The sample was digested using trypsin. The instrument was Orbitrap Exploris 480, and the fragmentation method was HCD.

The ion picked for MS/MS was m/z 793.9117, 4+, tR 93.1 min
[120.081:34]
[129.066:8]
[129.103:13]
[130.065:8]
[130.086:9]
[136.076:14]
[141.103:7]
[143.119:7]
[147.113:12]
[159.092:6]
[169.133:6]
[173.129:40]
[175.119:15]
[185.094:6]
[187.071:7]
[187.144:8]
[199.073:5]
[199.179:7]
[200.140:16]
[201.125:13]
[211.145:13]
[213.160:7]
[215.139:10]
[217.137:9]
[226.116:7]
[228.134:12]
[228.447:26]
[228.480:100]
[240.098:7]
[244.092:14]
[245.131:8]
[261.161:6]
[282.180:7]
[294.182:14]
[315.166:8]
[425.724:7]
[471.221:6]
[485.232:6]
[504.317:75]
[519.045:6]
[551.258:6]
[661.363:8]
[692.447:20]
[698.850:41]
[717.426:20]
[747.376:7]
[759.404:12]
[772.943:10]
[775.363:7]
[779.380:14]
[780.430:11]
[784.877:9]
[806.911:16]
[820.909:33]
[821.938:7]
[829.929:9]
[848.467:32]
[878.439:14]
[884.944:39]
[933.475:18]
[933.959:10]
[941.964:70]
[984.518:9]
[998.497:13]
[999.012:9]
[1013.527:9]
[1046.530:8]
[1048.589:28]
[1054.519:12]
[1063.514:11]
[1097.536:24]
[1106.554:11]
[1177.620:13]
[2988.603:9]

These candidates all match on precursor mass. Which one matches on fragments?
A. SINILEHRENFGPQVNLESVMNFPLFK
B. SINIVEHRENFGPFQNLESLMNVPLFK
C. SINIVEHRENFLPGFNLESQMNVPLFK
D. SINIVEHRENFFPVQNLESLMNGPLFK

B fits best. Compare the matched b and y ions: 5 for A, 16 for B, 7 for C and 5 for D.

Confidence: 0.99
Peak labels: 147.113 is y1, 294.182 is y2, 504.317 is y4, 717.426 is y6, 848.467 is y7, 1048.589 is y9, 1177.620 is y10, 201.125 is b2, 315.166 is b3, 698.850 is b12 2+, 747.376 is b13 2+, 820.909 is b14 2+, 884.944 is b15 2+, 941.964 is b16 2+, 998.497 is b17 2+, 1106.554 is b19 2+, 129.103 is y1-H2O, 130.086 is y1-NH3, 1054.519 is b18-NH3 2+, 1097.536 is b19-H2O 2+, 173.129 is a2, 200.140 is int. IN-CO, 211.145 is int. PL, 213.160 is int. IV, 217.137 is int. LM-CO, 228.134 is int. IN, 244.092 is int. EN, 245.131 is int. LM, 261.161 is int. LF, 485.232 is int. QNLE, 120.081 is imm. F